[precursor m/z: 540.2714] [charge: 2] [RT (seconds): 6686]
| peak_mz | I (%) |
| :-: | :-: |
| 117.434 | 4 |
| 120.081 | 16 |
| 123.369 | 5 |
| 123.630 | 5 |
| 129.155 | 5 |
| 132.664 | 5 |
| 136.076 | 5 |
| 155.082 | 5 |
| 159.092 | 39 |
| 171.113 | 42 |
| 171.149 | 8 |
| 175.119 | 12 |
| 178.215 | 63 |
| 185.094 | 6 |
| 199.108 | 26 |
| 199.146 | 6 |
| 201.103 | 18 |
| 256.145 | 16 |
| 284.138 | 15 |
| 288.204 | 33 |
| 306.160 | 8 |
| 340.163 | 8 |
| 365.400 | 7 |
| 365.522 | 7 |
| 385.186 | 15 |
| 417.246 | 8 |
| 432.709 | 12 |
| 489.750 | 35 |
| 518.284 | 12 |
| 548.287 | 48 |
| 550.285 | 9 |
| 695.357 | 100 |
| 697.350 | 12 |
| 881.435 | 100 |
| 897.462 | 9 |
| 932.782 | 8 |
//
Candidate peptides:
- TPWFMEIR, 99%
Modifications: none
Elemental formula: C51H74N12O12S
Theoretical neutral mass: 1078.5270 Da
Cleavages seen: 7 of 7
Order taken from the database: none
Peak identities: 120.081 (imm. F), 159.092 (imm. W), 171.113 (a(2)), 175.119 (y(1)), 199.108 (b(2)), 256.145 (int PW-CO), 284.138 (int PW), 288.204 (y(2)), 385.186 (b(3)), 417.246 (y(3)), 432.709 (y(6)-NH3++), 489.750 (y(7)++), 548.287 (y(4)), 695.357 (y(5)), 881.435 (y(6))

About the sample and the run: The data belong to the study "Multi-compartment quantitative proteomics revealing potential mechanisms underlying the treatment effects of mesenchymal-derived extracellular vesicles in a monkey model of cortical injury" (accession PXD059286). Sample origin: Macaca mulatta. The proteins had been digested by trypsin. The instrument was Orbitrap Fusion Lumos, and the fragmentation method was HCD.